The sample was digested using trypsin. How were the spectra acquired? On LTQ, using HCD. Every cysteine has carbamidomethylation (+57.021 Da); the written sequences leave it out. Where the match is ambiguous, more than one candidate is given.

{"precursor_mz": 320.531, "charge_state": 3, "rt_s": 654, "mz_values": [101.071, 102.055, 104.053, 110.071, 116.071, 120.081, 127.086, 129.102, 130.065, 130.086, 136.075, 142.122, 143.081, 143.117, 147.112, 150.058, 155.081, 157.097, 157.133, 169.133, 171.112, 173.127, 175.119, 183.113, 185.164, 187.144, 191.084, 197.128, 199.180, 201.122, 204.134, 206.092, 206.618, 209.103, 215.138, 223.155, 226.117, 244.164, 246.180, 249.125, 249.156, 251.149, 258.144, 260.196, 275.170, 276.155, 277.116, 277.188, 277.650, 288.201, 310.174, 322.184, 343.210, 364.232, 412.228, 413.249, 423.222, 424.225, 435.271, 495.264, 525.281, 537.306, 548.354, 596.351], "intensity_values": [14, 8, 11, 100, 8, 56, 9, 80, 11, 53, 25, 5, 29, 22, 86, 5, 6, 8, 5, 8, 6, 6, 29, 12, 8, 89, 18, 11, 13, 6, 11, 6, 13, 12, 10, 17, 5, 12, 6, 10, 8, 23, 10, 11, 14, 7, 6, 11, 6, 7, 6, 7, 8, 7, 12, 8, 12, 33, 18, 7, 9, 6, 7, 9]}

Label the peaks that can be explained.
  110.07 imm. H
  129.10 y1-18
  130.09 y1-17
  147.11 y1
  204.13 y2
  206.62 y4^2
  223.16 a2
  251.15 b2
  258.14 y3-17
  275.17 y3
  322.18 internal AIH
  343.21 b6^2
  364.23 b3
  412.23 y4
  435.27 b4
  548.35 b5
  596.35 y6

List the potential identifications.
HLIAIHAGK [very high, 99%]